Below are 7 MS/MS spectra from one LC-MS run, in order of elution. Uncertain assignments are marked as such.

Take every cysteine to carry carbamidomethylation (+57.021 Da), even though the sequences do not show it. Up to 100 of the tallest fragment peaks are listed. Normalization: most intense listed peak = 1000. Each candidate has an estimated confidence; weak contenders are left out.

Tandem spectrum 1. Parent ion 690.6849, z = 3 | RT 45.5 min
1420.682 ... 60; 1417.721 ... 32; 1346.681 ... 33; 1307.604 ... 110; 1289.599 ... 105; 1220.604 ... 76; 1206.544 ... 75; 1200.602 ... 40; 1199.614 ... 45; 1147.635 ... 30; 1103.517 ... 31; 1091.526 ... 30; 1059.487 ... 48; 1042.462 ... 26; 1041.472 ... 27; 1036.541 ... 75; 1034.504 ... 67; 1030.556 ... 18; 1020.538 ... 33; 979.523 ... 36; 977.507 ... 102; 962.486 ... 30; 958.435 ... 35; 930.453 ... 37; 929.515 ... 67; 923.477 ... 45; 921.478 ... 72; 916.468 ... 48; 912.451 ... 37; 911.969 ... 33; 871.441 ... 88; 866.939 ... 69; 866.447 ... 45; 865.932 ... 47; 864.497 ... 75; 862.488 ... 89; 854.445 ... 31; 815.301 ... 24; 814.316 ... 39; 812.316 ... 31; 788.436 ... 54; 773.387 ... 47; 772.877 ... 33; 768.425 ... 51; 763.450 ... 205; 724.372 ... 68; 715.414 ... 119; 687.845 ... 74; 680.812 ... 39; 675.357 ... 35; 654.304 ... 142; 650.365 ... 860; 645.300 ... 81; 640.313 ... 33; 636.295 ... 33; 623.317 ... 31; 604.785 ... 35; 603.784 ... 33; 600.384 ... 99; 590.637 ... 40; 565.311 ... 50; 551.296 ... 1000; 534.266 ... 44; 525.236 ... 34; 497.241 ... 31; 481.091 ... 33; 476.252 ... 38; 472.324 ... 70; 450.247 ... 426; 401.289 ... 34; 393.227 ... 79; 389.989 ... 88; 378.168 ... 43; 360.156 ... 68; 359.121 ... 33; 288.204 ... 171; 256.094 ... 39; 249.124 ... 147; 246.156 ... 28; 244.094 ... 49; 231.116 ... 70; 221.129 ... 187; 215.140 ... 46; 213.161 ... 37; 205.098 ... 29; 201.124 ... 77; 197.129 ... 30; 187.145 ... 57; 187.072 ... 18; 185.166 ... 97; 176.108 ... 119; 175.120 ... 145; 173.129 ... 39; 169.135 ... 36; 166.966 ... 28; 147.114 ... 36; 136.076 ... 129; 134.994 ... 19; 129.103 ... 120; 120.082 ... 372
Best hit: FTEFKAFYGDTLVTGFAR
Confidence: 0.99
Other contenders: nothing close
Error: +3.4 ppm; Intensity explained: 66%; Protein: Methylcrotonoyl-CoA carboxylase beta chain, mitochondrial (MCCC2, Q9HCC0); Residues whose order the peaks leave open: F1-T2
Fragment matches: 551.296 (y5), 650.365 (y6), 450.247 (y4), 120.082 (imm(F)), 763.450 (y7), 221.129 (a2), 249.124 (b2), 175.120 (y1), 654.304 (b11++), 136.076 (imm(Y)), 1307.604 (b11), 1289.599 (b11-H2O), 185.166 (internal LV-CO), 871.441 (b7), 645.300 (b11-H2O++), 393.227 (y3), 201.124 (internal VT), 864.497 (y8), 1036.541 (y10), 1206.544 (b10), 231.116 (b2-H2O), 360.156 (b3-H2O), 724.372 (b6), 1034.504 (b8), 1420.682 (b12), 187.145 (internal TL-CO), 215.140 (internal TL), 1199.614 (y11), 534.266 (y5-NH3), 378.168 (b3), 173.129 (internal VT-CO), 476.252 (internal EFKA), 213.161 (internal LV), 979.523 (y9), 525.236 (b4), 603.784 (b10++), 1346.681 (y12), 1417.721 (y13), 497.241 (a4), 197.129 (internal TL-H2O), 1091.526 (b9), 205.098 (internal GF), 246.156 (y2)

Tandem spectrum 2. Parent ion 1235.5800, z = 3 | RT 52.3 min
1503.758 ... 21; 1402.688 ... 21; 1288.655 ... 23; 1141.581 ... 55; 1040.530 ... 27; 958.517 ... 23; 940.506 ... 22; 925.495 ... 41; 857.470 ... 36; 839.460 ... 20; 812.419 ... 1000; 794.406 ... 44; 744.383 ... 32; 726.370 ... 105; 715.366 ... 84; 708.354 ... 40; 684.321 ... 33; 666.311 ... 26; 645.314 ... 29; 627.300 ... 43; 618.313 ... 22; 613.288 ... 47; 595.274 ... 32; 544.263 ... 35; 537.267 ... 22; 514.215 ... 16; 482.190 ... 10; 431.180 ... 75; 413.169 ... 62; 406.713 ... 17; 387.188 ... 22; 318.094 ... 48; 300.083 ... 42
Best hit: DDSIITVLTGNGDYYSSGNDLTNFTDIPPGGVEEK with an M+1 precursor
Confidence: 0.80
Other contenders: DDSIITVLTGN(deam)GDYYSSGNDLTNFTDIPPGGVEEK (prob. 0.10)
Protein: Enoyl-CoA delta isomerase 2 (ECI2, O75521)
Fragment matches under the best match: 812.419 (y8), 726.370 (b7-H2O), 715.366 (y7), 431.180 (b4), 413.169 (b4-H2O), 1141.581 (y11), 318.094 (b3), 794.406 (y8-H2O), 627.300 (b6-H2O), 300.083 (b3-H2O), 925.495 (y9), 857.470 (b8), 544.263 (b5), 744.383 (b7), 645.314 (b6), 1040.530 (y10), 1288.655 (y12), 958.517 (b9), 618.313 (y6), 387.188 (y3-H2O), 537.267 (internal PPGGVE), 940.506 (b9-H2O), 1402.688 (y13), 1503.758 (y14), 839.460 (b8-H2O), 406.713 (y8++)

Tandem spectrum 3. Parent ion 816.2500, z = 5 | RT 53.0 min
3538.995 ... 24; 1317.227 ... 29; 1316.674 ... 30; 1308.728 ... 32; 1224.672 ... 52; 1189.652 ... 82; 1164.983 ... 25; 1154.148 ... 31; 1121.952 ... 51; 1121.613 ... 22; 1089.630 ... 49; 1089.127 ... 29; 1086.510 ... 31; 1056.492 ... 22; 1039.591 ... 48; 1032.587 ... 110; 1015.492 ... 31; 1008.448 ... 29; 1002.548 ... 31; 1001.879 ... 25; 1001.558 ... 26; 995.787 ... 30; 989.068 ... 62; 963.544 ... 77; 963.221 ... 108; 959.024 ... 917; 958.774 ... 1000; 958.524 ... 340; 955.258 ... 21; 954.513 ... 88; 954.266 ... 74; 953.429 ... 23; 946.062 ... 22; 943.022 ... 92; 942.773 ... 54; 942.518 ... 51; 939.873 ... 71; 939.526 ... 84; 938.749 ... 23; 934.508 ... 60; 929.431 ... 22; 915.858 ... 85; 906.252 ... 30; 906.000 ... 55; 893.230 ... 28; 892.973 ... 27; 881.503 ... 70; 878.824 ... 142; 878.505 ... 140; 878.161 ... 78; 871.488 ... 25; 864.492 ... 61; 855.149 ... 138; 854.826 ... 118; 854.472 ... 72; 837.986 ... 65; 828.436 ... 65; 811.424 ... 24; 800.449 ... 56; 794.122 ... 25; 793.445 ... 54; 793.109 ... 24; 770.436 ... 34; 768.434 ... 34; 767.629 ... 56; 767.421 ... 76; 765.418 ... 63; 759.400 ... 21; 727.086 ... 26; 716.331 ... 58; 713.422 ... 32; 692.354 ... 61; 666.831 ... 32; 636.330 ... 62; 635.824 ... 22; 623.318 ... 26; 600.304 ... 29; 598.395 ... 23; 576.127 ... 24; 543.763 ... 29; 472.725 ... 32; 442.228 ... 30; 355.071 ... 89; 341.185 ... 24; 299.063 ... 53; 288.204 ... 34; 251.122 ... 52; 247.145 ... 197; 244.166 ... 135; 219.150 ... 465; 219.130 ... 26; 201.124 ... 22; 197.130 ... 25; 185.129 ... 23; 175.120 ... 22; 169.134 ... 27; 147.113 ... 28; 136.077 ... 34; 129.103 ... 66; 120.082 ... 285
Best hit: VFPDKEVM(ox)LDAALALAAEISSKSPVAVQSTKVNLLYSR
Confidence: 0.90
Other contenders: nothing close
Error: +6.6 ppm; Intensity explained: 29%; Protein: Delta(3,5)-Delta(2,4)-dienoyl-CoA isomerase, mitochondrial (ECH1, Q13011); Residues whose order the peaks leave open: V1-F2, P3-L9, A17-E18, S21-K22, P24-V27, Q28-K31, N33-S37
Fragment matches: 219.150 (a2), 120.082 (imm(F)), 247.145 (b2), 1032.587 (y19++), 963.221 (y28+++), 915.858 (y26+++), 939.526 (y27+++), 878.161 (y25+++), 854.472 (y24+++), 881.503 (y16++), 837.986 (y15++), 765.418 (y6), 989.068 (y18++), 864.492 (y7), 716.331 (internal PDKEVM(ox)), 793.445 (y22+++ isotope), 1224.672 (y23++), 1089.630 (y20++ isotope), 136.077 (imm(Y)), 666.831 (b12++), 472.725 (b8-H2O++), 1308.728 (y11), 1089.127 (y20++), 1001.558 (y29+++), 793.109 (y22+++), 341.185 (internal PDK), 175.120 (y1)

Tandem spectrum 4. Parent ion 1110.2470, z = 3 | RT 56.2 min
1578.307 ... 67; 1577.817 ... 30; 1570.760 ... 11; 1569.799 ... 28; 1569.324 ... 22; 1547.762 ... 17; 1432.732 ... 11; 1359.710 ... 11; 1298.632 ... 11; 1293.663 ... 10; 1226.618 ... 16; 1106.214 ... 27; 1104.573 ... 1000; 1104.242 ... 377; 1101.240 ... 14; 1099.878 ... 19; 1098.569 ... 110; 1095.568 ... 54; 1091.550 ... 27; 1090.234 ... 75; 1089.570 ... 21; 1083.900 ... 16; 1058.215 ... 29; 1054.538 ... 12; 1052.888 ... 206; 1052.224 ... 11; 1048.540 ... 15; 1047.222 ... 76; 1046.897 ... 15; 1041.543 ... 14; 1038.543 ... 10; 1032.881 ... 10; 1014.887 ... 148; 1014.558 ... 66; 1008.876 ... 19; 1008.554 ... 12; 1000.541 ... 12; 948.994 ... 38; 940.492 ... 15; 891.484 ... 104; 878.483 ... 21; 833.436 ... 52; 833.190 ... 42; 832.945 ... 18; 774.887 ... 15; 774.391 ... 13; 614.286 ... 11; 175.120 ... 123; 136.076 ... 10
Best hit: GDDVARISWYLRDIITRYQETFNVIER
Confidence: 0.60
Other contenders: nothing close
Fragment matches: 1104.573 (p-NH3+++), 1104.242 (p-H2O+++), 1052.888 (y25+++), 175.120 (y1), 891.484 (y14++), 1578.307 (b26++ isotope), 948.994 (y15++), 1577.817 (b26++), 1569.799 (y25-H2O++), 878.483 (y7), 1547.762 (b13), 774.887 (b13++ isotope), 940.492 (y15-NH3++), 774.391 (b13++), 1432.732 (b12), 1298.632 (y10), 614.286 (b6), 136.076 (imm(Y))

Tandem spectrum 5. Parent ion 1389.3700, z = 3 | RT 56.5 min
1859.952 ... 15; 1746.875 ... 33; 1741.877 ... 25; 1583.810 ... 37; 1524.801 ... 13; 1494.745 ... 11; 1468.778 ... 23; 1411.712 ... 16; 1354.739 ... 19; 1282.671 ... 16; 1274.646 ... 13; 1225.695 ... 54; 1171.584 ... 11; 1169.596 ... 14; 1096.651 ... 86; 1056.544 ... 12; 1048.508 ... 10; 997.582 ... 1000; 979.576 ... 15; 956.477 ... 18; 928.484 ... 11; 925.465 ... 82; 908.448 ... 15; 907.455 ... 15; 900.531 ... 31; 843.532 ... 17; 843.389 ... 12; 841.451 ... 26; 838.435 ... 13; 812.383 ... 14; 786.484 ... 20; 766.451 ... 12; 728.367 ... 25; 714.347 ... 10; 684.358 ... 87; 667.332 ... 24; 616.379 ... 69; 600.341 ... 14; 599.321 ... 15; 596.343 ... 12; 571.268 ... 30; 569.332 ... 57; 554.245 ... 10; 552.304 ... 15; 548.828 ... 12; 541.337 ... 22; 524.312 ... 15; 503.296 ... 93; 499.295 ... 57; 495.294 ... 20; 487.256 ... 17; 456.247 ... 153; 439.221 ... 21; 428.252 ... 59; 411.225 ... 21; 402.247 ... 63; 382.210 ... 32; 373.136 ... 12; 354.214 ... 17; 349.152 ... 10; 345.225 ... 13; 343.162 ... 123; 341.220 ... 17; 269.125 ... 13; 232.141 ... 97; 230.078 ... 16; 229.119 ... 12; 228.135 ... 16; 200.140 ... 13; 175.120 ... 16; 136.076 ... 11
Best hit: IDNLIDPGSPFLELSQFAGYQLYDNEEVPGGGIITGIGR with an M+1 precursor
Confidence: 0.85
Other contenders: nothing close
Intensity explained: 89%; Protein: Methylcrotonoyl-CoA carboxylase beta chain, mitochondrial (MCCC2, Q9HCC0); Residues whose order the peaks leave open: I1-D2, P7-G8, P10-F11, S15-Q21, G32-I33
Fragment matches: 997.582 (y11), 456.247 (b4), 343.162 (b3), 232.141 (y2), 503.296 (y5), 684.358 (b6), 1096.651 (y12), 925.465 (b9), 616.379 (y6), 402.247 (y4), 428.252 (a4), 499.295 (y11++), 569.332 (b5), 1225.695 (y13), 1583.810 (y16), 1746.875 (y17), 382.210 (internal PGGGI), 900.531 (y10), 667.332 (b6-NH3), 1468.778 (y15), 541.337 (a5), 439.221 (b4-NH3), 786.484 (y8), 495.294 (internal PGGGII), 1354.739 (y14), 341.220 (internal NLI), 487.256 (internal PFLE), 1282.671 (b12), 230.078 (internal DN), 228.135 (internal NL), 175.120 (y1), 1411.712 (b13), 1859.952 (y18), 907.455 (b9-H2O), 599.321 (internal PGSPFL), 979.576 (y11-H2O), 552.304 (b5-NH3), 600.341 (internal PFLEL), 1169.596 (b11), 1524.801 (b14), 269.125 (internal PGGG), 838.435 (b8), 200.140 (internal NL-CO), 345.225 (y3), 229.119 (b2), 373.136 (internal NEE), 548.828 (y12++), 136.076 (imm(Y)), 349.152 (internal GYQ)

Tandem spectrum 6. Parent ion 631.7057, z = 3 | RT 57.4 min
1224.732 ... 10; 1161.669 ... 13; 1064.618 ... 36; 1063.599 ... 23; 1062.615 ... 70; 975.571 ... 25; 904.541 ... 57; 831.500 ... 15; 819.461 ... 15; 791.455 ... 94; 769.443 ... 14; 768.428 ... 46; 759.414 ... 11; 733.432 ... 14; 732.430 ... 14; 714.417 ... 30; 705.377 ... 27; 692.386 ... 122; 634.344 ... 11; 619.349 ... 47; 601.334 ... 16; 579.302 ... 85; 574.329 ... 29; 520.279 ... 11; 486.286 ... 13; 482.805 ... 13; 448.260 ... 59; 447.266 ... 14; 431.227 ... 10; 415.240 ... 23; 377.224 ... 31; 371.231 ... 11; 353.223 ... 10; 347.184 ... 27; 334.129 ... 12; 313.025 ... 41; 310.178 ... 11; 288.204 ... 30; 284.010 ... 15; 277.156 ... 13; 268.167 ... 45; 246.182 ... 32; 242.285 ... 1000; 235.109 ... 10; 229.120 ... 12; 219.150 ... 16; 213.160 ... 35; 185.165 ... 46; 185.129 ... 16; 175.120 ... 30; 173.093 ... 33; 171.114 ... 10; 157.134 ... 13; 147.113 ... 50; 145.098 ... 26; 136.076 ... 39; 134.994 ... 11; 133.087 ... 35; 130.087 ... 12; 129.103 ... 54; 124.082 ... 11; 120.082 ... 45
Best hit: ATLYAVLVSALVLMAMVK
Confidence: 0.99
Other contenders: nothing close
Error: +3.9 ppm; Intensity explained: 38%; Residues whose order the peaks leave open: A1-T2, L3-A5
Fragment matches: 692.386 (y6), 791.455 (y7), 579.302 (y5), 1062.615 (y10), 448.260 (y4), 904.541 (y8), 129.103 (y1-H2O), 147.113 (y1), 619.349 (b6), 268.167 (b3-H2O), 136.076 (imm(Y)), 173.093 (b2), 246.182 (y2), 377.224 (y3), 714.417 (b7-H2O), 145.098 (a2), 975.571 (y9), 415.240 (internal VLMA), 601.334 (b6-H2O), 831.500 (b8), 732.430 (b7), 1161.669 (y11), 130.087 (y1-NH3), 334.129 (internal MAM), 520.279 (b5), 371.231 (internal LVSA), 431.227 (b4-H2O)

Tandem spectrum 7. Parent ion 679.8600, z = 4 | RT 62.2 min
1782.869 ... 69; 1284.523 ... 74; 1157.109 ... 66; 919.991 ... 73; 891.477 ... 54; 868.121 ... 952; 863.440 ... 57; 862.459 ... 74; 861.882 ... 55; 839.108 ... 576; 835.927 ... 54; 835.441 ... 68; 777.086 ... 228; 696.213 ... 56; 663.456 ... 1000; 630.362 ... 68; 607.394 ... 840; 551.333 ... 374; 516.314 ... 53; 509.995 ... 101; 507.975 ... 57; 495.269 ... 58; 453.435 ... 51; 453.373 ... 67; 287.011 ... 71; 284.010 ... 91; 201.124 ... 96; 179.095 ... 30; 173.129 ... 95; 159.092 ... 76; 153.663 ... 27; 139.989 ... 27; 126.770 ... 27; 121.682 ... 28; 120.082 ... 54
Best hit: ISWYLRDIITRYQ(deam)ETFNVIER
Confidence: 0.85
Other contenders: nothing close
Error: +3.3 ppm; Intensity explained: 12%; Protein: Delta(3,5)-Delta(2,4)-dienoyl-CoA isomerase, mitochondrial (ECH1, Q13011); Residues whose order the peaks leave open: I1-S2, W3-I8, I9-E14, T15-F16, V18-R21
Fragment matches: 201.124 (b2), 173.129 (a2), 159.092 (imm(W)), 919.991 (b14++), 835.441 (y13++), 630.362 (y5), 1157.109 (y18-NH3++), 495.269 (y8-H2O++), 120.082 (imm(F)), 516.314 (y4)

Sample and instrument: The specimen is from Homo sapiens. Protease used: trypsin. Fragmentation type: HCD.